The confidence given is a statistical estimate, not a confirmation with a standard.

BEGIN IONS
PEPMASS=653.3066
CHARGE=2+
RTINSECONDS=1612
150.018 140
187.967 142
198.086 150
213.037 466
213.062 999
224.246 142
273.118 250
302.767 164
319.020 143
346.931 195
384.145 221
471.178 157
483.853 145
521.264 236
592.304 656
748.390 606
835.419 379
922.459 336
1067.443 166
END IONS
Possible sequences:
#1 [Gln->pyro-Glu]-QGSQSSGVATTGSR | high
Modifications: cyclisation to pyroglutamate on the N-terminus; Elemental formula: C50H84N18O23; Calculated mass: 1304.5957 Da; Error: +2.3 ppm; Intensity explained: 50%; Bonds covered: 5 of 13; Taxon: Chlamydomonas reinhardtii; Neutral mass: 1304.599 Da; Stretches of unproven order: Q1-Q4, G7-V8, T10-R14
Peak annotations:
y6: 592.30
y8: 748.39
y9: 835.42
y10: 922.46
int GSQ: 273.12
y5: 521.26
b4: 384.15
b5: 471.18

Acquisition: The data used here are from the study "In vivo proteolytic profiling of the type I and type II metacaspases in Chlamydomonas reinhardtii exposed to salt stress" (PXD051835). This sample is of Chlamydomonas reinhardtii origin. Experimental condition: material: cells; extract: N-terminal peptides enriched by strong cation exchange; mix: wild type (light label) and metacaspase mutant (heavy label). Protease used: trypsin. Data were collected with HCD fragmentation on Q Exactive HF.